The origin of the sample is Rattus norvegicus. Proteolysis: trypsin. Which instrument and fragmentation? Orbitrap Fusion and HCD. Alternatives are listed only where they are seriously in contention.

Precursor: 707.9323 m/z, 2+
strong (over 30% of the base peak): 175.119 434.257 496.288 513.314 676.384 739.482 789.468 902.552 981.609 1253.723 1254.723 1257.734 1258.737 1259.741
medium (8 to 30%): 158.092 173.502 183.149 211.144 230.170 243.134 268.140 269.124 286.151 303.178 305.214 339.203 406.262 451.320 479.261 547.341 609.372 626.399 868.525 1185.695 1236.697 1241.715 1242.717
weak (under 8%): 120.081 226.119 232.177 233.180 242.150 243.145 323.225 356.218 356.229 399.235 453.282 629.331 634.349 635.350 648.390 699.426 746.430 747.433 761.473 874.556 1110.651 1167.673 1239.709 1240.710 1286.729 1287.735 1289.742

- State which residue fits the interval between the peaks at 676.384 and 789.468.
  They sit 113.084 apart, and that matches leucine or isoleucine (L/I) (residue mass 113.084).

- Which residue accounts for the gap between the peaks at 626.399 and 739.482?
  gap=113.083; residue=leucine or isoleucine (L/I); residue mass=113.084

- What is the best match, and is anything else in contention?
  (+304.21)-ELEIIPLQR
Confidence: high

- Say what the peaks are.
  158.092 (y(1)-17), 175.119 (y(1)), 183.149 (int(IP-28)), 211.144 (int(IP)), 242.150 (int(LQ)), 243.134 (int(LE)), 286.151 (y(2)-17), 303.178 (y(2)), 305.214 (tag ion), 339.203 (int(PLQ)), 356.218 (int(LEI)), 399.235 (y(3)-17), 406.262 (a(1)), 434.257 (b(1)), 496.288 (y(4)-17), 513.314 (y(4)), 547.341 (b(2)), 609.372 (y(5)-17), 626.399 (y(5)), 648.390 (a(3)), 676.384 (b(3)), 699.426 (p-17^2), 739.482 (y(6)), 761.473 (a(4)), 789.468 (b(4)), 868.525 (y(7)), 874.556 (a(5)), 902.552 (b(5)), 981.609 (y(8))